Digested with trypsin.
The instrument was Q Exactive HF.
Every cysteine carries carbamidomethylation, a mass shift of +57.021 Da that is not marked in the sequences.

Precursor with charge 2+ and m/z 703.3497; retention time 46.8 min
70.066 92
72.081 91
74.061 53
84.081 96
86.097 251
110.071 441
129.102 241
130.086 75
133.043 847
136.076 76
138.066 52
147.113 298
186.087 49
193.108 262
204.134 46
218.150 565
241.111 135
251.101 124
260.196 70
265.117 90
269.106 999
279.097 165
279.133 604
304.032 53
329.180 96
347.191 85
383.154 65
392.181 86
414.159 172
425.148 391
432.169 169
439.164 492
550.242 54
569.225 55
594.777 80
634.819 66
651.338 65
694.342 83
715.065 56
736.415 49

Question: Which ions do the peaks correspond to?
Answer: 74.061 immonium T; 84.081 immonium K-NH3; 86.097 immonium L/I; 110.071 immonium H; 129.102 y(1)-H2O; 130.086 y(1)-NH3; 136.076 immonium Y; 147.113 y(1); 218.150 y(2); 241.111 a(2); 269.106 b(2); 329.180 y(3)-H2O; 347.191 y(3); 392.181 b(6)^2+; 414.159 b(3)-H2O; 432.169 b(3); 569.225 b(4); 594.777 b(9)^2+; 634.819 y(10)^2+; 694.342 precursor-H2O^2+; 736.415 y(6)

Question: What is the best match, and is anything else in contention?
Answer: HMYHTLYLEAK
Reliability: 0.99

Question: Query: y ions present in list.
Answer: y1, y2, y3, y6 and y10.

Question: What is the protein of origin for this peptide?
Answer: Ribosomal protein L19 (CNAG_04448, J9VSC8), residues 118 to 128.

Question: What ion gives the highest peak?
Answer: That's b(2) at m/z 269.106, in other words the first 2 residues (HM), charge 1+.